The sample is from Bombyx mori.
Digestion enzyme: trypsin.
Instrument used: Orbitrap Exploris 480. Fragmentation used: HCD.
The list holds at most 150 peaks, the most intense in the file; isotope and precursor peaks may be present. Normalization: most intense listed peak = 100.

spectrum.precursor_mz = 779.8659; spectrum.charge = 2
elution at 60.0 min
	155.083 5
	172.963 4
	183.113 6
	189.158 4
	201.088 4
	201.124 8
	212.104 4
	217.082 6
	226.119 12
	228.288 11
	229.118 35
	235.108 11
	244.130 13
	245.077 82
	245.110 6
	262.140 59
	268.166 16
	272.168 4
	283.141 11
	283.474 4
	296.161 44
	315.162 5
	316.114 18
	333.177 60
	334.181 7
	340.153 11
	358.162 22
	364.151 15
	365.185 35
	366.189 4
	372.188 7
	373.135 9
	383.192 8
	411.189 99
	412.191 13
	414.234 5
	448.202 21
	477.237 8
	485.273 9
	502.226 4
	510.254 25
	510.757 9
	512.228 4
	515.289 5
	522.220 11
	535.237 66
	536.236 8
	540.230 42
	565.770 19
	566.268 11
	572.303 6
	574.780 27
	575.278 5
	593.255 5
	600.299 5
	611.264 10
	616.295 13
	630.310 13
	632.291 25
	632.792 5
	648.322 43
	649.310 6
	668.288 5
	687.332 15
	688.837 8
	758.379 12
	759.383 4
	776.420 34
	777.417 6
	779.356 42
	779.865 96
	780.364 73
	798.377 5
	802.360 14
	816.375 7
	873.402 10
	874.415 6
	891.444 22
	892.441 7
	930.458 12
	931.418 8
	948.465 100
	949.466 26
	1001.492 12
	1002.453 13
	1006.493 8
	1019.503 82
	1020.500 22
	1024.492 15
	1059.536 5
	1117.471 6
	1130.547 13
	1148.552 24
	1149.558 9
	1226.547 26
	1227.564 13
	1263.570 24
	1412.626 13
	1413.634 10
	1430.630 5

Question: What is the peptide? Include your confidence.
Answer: [Gln->pyro-Glu]-QALDEAGDKLSDADK
Match probability: 99%
Next best: none

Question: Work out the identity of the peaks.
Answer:
155.08  a2
183.11  internal LS-H2O
201.09  internal EA
201.12  internal LS
217.08  internal DE-CO
229.12  internal LD
244.13  y2-H2O
245.08  internal DE
245.11  y2-NH3
262.14  y2
268.17  a3
296.16  b3
315.16  y3-H2O
316.11  internal DEA
333.18  y3
334.18  y3 M+1
340.15  internal LDE-H2O
358.16  internal LDE
372.19  internal AGDK
373.14  internal DEAG
383.19  a4
411.19  b4
412.19  b4 M+1
414.23  internal GDKL
448.20  y4
510.25  y10 2+
510.76  y10 2+ M+1
522.22  b5-H2O
535.24  y5
536.24  y5 M+1
540.23  b5
565.77  y11-H2O 2+
566.27  y11-H2O 2+ M+1
574.78  y11 2+
575.28  y11 2+ M+1
593.26  b6-H2O
611.26  b6
630.31  y6-H2O
632.29  y12 2+
632.79  y12 2+ M+1
648.32  y6
649.31  b13 2+
668.29  b7
688.84  y13 2+
776.42  y7
777.42  y7 M+1
779.87  precursor 2+
780.36  precursor 2+ M+1
891.44  y8
892.44  y8 M+1
930.46  y9-H2O
948.47  y9
949.47  y9 M+1
1001.49  y10-H2O
1006.49  b10-H2O
1019.50  y10
1020.50  y10 M+1
1024.49  b10
1130.55  y11-H2O
1148.55  y11
1149.56  y11 M+1
1226.55  b12
1263.57  y12
1412.63  b14
1413.63  b14 M+1

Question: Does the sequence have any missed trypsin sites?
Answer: 1 skipped, after K9.

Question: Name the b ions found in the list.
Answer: b3, b4, b5, b6, b7, b10, b12, b13 and b14.

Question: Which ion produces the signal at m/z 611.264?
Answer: The peak at m/z 611.264 belongs to b6, i.e. the first 6 residues (QALDEA), charge 1+.

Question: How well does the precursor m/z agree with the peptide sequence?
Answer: That is an error of +0.9 ppm, since the calculated m/z is 779.8652.